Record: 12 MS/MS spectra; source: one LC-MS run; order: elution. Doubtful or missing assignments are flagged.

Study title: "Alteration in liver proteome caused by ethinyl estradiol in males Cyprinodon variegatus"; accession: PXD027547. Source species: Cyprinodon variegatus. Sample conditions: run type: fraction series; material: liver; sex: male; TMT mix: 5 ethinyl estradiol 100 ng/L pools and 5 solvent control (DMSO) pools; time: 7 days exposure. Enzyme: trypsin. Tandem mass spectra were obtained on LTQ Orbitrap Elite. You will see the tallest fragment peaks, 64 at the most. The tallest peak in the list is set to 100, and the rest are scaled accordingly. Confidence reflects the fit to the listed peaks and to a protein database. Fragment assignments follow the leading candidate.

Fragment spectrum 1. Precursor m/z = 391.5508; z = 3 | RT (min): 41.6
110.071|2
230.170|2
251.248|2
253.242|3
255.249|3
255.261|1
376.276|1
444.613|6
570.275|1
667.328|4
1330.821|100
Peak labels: 570.28 y5 | 667.33 y6 +P | 110.07 H immonium | 230.17 intact tag
Suggested sequence: [TMT6plex]-YLPH[Carbamidomethyl]SGGR [0.35]; alternatively another sequence or form [0.65]

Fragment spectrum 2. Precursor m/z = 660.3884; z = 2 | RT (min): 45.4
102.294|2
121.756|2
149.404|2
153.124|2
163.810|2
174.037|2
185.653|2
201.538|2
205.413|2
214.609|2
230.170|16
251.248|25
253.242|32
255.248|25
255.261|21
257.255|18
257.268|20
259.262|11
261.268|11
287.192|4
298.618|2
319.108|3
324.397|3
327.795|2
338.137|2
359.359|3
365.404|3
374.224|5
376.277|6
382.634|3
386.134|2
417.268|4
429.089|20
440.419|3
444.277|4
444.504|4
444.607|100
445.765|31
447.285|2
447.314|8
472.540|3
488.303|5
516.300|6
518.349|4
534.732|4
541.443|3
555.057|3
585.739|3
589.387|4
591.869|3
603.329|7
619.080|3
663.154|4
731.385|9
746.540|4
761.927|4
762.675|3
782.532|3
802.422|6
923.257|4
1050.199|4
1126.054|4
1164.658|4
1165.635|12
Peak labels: 376.28 y1 +K[TMT6plex] | 447.31 y2 +A | 518.35 y3 +A | 589.39 y4 +A | 287.19 b1 +[TMT6plex]-G | 374.22 b2 +S | 516.30 b4 +AA | 603.33 b5 +S | 731.39 b6 +Q | 802.42 b7 +A | 417.27 a3 | 488.30 a4 | 230.17 intact tag
Suggested sequence: [TMT6plex]-GSAASQAAAK[TMT6plex] [0.90]
Formula: C50[13C]8H100N14[15N]2O18 | Precursor mass error: +0.9 ppm | Share of listed intensity explained: 16% | From protein: Splicing factor 3B subunit 1 (A0A3Q2CCI5) | Position in protein: 188-197

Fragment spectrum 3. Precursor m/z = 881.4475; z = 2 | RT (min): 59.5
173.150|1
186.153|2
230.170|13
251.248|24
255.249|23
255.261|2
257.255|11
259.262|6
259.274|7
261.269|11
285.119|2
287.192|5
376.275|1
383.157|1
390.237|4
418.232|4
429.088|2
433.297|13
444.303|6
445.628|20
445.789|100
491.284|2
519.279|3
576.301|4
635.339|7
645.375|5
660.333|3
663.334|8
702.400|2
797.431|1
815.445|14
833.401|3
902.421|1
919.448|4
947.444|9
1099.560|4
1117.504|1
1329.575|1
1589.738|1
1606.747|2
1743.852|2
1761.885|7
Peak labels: 376.28 y1 +K[TMT6plex] | 433.30 y2 +G | 645.38 y4 +PD | 702.40 y5 +G | 815.45 y6 +P[Oxidation] | 1099.56 y9 +P[Oxidation]GN | 287.19 b1 +[TMT6plex]-G | 418.23 b2 +M | 519.28 b3 +T | 576.30 b4 +G | 663.33 b5 +S | 833.40 b7 +P[Oxidation]G | 947.44 b8 +N | 1117.50 b10 +P[Oxidation]G | 797.43 y6-H2O | 390.24 a2 | 491.28 a3 | 635.34 a5 | 919.45 a8 | 1761.89 prec | 285.12 P[Oxidation]GN internal | 383.16 P[Oxidation]GPD internal | 230.17 intact tag
Suggested sequence: [TMT6plex]-GMTGSP[Oxidation]GNP[Oxidation]GPDGK[TMT6plex] [0.75]; alternatively another sequence or form [0.25]

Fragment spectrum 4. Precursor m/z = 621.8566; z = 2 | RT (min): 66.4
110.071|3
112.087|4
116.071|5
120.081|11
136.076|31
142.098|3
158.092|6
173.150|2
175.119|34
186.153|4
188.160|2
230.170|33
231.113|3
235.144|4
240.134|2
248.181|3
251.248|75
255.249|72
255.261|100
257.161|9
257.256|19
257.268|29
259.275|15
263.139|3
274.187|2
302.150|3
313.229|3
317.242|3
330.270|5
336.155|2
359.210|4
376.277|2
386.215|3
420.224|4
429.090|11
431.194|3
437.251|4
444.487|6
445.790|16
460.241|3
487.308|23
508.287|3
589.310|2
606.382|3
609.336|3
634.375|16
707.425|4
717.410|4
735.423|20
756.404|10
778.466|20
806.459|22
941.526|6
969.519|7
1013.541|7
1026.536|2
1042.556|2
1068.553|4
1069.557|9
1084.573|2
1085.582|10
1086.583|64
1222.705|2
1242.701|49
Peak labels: 175.12 y1 +R | 274.19 y2 +V | 437.25 y3 +Y | 508.29 y4 +A | 609.34 y5 +T | 756.40 y6 +F | 487.31 b2 +K[TMT6plex]E | 634.38 b3 +F | 735.42 b4 +T | 806.46 b5 +A | 969.52 b6 +Y | 158.09 y1-NH3 | 257.16 y2-NH3 | 420.22 y3-NH3 | 717.41 b4-H2O | 359.21 b4-H2O++ | 330.27 a1 | 606.38 a3 | 707.43 a4 | 778.47 a5 | 941.53 a6 | 1242.70 prec | 336.16 TAY internal | 112.09 R-NH3 immonium | 120.08 F immonium | 136.08 Y immonium | 230.17 intact tag
Suggested sequence: K[TMT6plex]EFTAYVR [0.85]; alternatively [TMT6plex]-KEFTAYVR [0.05]
Too few site-determining ions to place the modification firmly.
Formula: C55[13C]4H92N13[15N]O15 | Precursor mass error: +1.2 ppm | Share of listed intensity explained: 40% | From protein: Heme binding protein 2 (A0A3Q2G4X8) | Position in protein: 124-131

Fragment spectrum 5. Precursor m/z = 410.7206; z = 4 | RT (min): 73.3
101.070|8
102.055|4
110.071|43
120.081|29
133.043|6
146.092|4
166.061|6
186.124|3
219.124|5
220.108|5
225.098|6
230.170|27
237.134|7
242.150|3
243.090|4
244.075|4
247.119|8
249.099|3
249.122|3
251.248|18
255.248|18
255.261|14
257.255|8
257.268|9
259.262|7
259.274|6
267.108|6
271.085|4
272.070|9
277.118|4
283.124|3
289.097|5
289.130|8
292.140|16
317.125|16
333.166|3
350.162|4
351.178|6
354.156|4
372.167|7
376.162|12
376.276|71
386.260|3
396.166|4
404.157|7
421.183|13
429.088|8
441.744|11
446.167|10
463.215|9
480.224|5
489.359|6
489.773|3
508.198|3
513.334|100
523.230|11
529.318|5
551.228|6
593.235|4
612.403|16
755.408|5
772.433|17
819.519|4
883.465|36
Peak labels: 376.28 y1 +K[TMT6plex] | 513.33 y2 +H | 612.40 y3 +V | 772.43 y4 +C[Carbamidomethyl] | 351.18 b3 +NVH | 480.22 b4 +E | 755.41 y4-NH3 | 883.47 y5-NH3 | 333.17 b3-H2O | 186.12 a2 | 237.13 VH internal | 242.15 LQ internal | 249.10 HE-H2O internal | 249.12 EF-CO internal | 267.11 HE internal | 277.12 EF internal | 289.10 QC[Carbamidomethyl] internal | 101.07 Q immonium | 102.06 E immonium | 110.07 H immonium | 120.08 F immonium | 133.04 C(cam) immonium | 230.17 intact tag
Suggested sequence: NVHEFLQC[Carbamidomethyl]VHK[TMT6plex] [0.99]
Formula: C70[13C]4H115N20[15N]O19S | Precursor mass error: +1.8 ppm | Share of listed intensity explained: 57% | From protein: Carnitine O-palmitoyltransferase 2, mitochondrial (A0A3Q2CFS4) | Position in protein: 642-652

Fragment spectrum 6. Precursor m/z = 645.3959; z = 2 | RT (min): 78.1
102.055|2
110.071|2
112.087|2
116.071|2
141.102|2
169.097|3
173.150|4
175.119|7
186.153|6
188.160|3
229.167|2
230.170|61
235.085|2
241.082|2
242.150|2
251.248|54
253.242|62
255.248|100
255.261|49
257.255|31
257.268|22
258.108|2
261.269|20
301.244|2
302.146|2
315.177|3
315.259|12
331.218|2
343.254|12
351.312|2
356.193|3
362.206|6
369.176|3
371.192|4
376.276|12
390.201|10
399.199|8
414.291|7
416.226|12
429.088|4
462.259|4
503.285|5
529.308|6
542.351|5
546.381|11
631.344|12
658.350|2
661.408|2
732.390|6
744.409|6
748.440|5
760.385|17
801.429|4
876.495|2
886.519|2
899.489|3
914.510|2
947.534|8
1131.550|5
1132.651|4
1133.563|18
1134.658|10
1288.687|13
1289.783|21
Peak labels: 376.28 y1 +K[TMT6plex] | 546.38 y3 +GI | 661.41 y4 +N[Deamidated] | 748.44 y5 +S | 876.50 y6 +Q | 947.53 y7 +A | 343.25 b1 +[TMT6plex]-I | 414.29 b2 +A | 542.35 b3 +Q | 744.41 b5 +SN[Deamidated] | 801.43 b6 +G | 914.51 b7 +I | 315.26 a1 | 886.52 a7 | 1289.78 prec | 230.17 intact tag
Suggested sequence: [TMT6plex]-IAQSN[Deamidated]GIK[TMT6plex] [0.90]
Formula: C51[13C]8H102N12[15N]2O17 | Precursor mass error: +1.2 ppm | Share of listed intensity explained: 24% | From protein: Actinin alpha 4 (A0A3Q2DD20) | Position in protein: 584-591

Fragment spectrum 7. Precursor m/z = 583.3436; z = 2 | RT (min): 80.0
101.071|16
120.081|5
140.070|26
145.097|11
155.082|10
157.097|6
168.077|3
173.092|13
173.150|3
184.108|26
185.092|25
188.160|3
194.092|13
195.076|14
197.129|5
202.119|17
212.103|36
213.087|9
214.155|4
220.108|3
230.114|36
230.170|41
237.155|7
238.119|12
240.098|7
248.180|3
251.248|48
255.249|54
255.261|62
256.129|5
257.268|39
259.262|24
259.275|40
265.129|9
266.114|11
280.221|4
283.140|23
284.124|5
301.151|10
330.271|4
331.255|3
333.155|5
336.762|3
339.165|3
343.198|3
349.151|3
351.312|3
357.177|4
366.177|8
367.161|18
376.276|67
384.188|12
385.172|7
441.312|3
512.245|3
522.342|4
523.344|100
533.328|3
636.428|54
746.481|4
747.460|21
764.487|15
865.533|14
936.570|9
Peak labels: 376.28 y1 +K[TMT6plex] | 523.34 y2 +F | 636.43 y3 +L | 764.49 y4 +Q | 865.53 y5 +T | 936.57 y6 +A | 230.11 b2 +QT | 301.15 b3 +A | 746.48 y4-H2O | 747.46 y4-NH3 | 212.10 b2-H2O | 213.09 b2-NH3 | 283.14 b3-H2O | 284.12 b3-NH3 | 384.19 b4-H2O | 385.17 b4-NH3 | 512.25 b5-H2O | 101.07 a1 | 202.12 a2 | 145.10 TA-CO internal | 155.08 TA-H2O internal | 173.09 TA internal | 343.20 TQL internal | 120.08 F immonium | 230.17 intact tag
Suggested sequence: QTATQLFK[TMT6plex] [0.99]
Formula: C50[13C]4H89N12[15N]O15 | Precursor mass error: +1.8 ppm | Share of listed intensity explained: 51% | From protein: 60S ribosomal protein L7a (A0A3Q2E8Q3) | Position in protein: 98-105

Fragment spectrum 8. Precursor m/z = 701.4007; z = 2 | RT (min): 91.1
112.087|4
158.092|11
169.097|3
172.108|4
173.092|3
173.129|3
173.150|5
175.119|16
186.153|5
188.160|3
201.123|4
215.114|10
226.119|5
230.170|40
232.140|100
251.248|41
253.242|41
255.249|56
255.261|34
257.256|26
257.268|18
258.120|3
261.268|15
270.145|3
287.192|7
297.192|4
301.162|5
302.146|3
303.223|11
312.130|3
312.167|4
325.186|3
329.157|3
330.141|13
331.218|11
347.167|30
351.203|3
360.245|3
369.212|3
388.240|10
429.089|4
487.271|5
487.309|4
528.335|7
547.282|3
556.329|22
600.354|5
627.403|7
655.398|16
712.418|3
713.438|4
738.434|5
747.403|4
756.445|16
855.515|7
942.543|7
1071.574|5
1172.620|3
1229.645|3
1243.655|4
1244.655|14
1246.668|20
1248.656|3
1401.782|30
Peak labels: 175.12 y1 +R | 232.14 y2 +G | 347.17 y3 +N[Deamidated] | 547.28 y5 +SI | 747.40 y7 +TV | 1071.57 y11 | 331.22 b1 +[TMT6plex]-T | 388.24 b2 +G | 556.33 b4 +PA | 655.40 b5 +V | 756.45 b6 +T | 855.52 b7 +V | 942.54 b8 +S | 158.09 y1-NH3 | 215.11 y2-NH3 | 329.16 y3-H2O | 330.14 y3-NH3 | 738.43 b6-H2O | 303.22 a1 | 360.25 a2 | 528.34 a4 | 627.40 a5 | 1401.78 prec | 226.12 GPA internal | 325.19 GPAV internal | 369.21 PAVT internal | 112.09 R-NH3 immonium | 230.17 intact tag
Suggested sequence: [TMT6plex]-TGPAVTVSIN[Deamidated]GR [0.99]
Formula: C57[13C]4H105N16[15N]O20 | Precursor mass error: +3.0 ppm | Share of listed intensity explained: 52% | From protein: Cytochrome b-c1 complex subunit Rieske, mitochondrial (A0A3Q2CIU3) | Position in protein: 61-72

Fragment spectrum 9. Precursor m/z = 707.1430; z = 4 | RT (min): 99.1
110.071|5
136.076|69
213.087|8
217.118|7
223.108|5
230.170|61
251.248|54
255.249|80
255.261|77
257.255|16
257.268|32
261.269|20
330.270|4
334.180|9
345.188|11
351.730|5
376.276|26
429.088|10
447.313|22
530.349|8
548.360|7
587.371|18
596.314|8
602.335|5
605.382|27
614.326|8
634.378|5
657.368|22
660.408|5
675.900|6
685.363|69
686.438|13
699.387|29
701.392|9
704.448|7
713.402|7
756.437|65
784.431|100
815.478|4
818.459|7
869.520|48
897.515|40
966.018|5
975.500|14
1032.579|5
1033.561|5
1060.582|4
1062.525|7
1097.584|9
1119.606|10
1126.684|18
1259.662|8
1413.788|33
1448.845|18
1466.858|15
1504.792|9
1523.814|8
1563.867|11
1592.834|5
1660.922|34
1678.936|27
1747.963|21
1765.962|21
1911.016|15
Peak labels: 376.28 y1 +K[TMT6plex] | 447.31 y2 +A | 548.36 y3 +T | 605.38 y4 +G | 704.45 y5 +V | 1466.86 y9 | 1678.94 y11 +PD | 1765.96 y12 +S | 345.19 b3 +TSR | 614.33 b6 +PAT | 685.36 b7 +A | 784.43 b8 +V | 897.52 b9 +I | 1060.58 b10 +Y | 530.35 y3-H2O | 587.37 y4-H2O | 686.44 y5-H2O | 815.48 y6-H2O | 660.41 y8-H2O++ | 1448.85 y9-H2O | 1563.87 y10-H2O | 1660.92 y11-H2O | 1747.96 y12-H2O | 1911.02 y13-H2O | 596.31 b6-H2O | 334.18 b7-H2O++ | 657.37 a7 | 756.44 a8 | 869.52 a9 | 1032.58 a10 | 213.09 PD internal | 602.34 DEK[TMT6plex] internal | 634.38 EK[TMT6plex]F internal | 699.39 PDEK[TMT6plex] internal | 975.50 PDEK[TMT6plex]FE internal | 136.08 Y immonium | 230.17 intact tag
Suggested sequence: TSRPATAVIYSPDEK[TMT6plex]FEVGTAK[TMT6plex] [0.99]
Formula: C121[13C]8H207N29[15N]2O39 | Precursor mass error: +1.9 ppm | Share of listed intensity explained: 66%

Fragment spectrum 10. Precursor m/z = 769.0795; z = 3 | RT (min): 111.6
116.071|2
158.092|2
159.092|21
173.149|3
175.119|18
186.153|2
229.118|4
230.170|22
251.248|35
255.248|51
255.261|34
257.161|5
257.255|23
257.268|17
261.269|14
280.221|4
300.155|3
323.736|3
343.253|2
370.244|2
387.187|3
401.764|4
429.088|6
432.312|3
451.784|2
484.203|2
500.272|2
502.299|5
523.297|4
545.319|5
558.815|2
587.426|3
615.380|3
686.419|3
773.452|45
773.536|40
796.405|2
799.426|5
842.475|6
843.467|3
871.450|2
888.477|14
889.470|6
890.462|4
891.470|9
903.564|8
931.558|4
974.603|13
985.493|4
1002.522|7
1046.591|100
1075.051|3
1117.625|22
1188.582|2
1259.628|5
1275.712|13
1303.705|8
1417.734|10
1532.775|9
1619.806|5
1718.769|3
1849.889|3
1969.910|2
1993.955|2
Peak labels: 175.12 y1 +R | 502.30 y4 +DLV | 615.38 y5 +I | 686.42 y6 +A | 773.45 y7 +S | 888.48 y8 +N[Deamidated] | 1002.52 y9 +N | 1259.63 y11 +AW | 587.43 b1 +[TMT6plex]-K[TMT6plex] | 401.76 b3++ +SQ | 931.56 b4 +E | 1046.59 b5 +D | 1117.63 b6 +A | 1303.71 b7 +W | 1417.73 b8 +N | 1532.78 b9 +N[Deamidated] | 1619.81 b10 +S | 158.09 y1-NH3 | 257.16 y2-NH3 | 370.24 y3-NH3 | 871.45 y8-NH3 | 985.49 y9-NH3 | 903.56 a4 | 1275.71 a7 | 229.12 ID internal | 300.16 AID internal | 387.19 N[Deamidated]SAI internal | 159.09 W immonium | 230.17 intact tag
Suggested sequence: [TMT6plex]-K[TMT6plex]SQEDAWNN[Deamidated]SAIDLVR [0.99]
Formula: C94[13C]8H163N25[15N]2O33 | Precursor mass error: +2.2 ppm | Share of listed intensity explained: 53%

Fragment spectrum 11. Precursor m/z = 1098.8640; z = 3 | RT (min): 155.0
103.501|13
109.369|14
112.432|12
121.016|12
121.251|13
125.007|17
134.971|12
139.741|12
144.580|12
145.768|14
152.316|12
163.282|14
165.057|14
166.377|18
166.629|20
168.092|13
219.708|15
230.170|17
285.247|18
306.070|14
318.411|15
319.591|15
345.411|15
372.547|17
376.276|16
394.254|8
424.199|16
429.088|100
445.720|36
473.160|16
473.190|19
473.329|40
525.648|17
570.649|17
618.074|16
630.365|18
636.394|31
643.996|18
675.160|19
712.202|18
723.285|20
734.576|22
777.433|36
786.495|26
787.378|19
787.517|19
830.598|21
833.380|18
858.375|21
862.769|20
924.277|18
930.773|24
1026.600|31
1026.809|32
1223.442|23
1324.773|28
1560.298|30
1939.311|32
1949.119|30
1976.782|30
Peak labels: 376.28 y1 +K[TMT6plex] | 473.33 y2 +P | 636.39 y3 +Y | 630.37 b4 | 777.43 b5 +F | 230.17 intact tag
Suggested sequence: [TMT6plex]-LTEGFWNPGEPN[Deamidated]NVNNEDC[Carbamidomethyl]AAVYPK[TMT6plex] [0.10]; alternatively [TMT6plex]-LTEGFWNPGEPNNVNN[Deamidated]EDC[Carbamidomethyl]AAVYPK[TMT6plex] [0.10]; alternatively [TMT6plex]-LTEGFWN[Deamidated]PGEPNNVNNEDC[Carbamidomethyl]AAVYPK[TMT6plex] [0.10]; alternatively [TMT6plex]-LTEGFWNPGEPNNVN[Deamidated]NEDC[Carbamidomethyl]AAVYPK[TMT6plex] [0.10]; alternatively another sequence or form [0.60]

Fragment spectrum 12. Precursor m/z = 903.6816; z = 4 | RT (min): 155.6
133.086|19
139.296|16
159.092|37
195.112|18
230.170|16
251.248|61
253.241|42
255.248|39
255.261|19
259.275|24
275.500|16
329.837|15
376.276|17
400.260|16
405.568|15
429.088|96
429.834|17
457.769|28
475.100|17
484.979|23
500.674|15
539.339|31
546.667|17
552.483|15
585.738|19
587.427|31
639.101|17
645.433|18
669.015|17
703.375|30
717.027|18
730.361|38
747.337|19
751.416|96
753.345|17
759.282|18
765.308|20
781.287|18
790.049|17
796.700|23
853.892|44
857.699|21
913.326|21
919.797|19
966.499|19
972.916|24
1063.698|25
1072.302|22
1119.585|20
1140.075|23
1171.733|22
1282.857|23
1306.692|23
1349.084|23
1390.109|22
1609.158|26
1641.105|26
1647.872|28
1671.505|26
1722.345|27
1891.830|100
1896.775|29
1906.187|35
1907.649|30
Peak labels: 376.28 y1 +K[TMT6plex] | 539.34 y2 +Y | 751.42 y4 +PD | 966.50 y6 +TN | 1349.08 y20++ | 587.43 b1 +[TMT6plex]-K[TMT6plex] | 400.26 b3++ +PD | 457.77 b4++ +D | 730.36 b8++ | 1891.83 b12 | 159.09 W immonium | 230.17 intact tag
Suggested sequence: [TMT6plex]-K[TMT6plex]PDDWDDEMDGEWEPPMITNPDYK[TMT6plex] picked at isotope +1 [0.90]
Formula: C152[13C]12H239N32[15N]3O52S2 | Share of listed intensity explained: 26%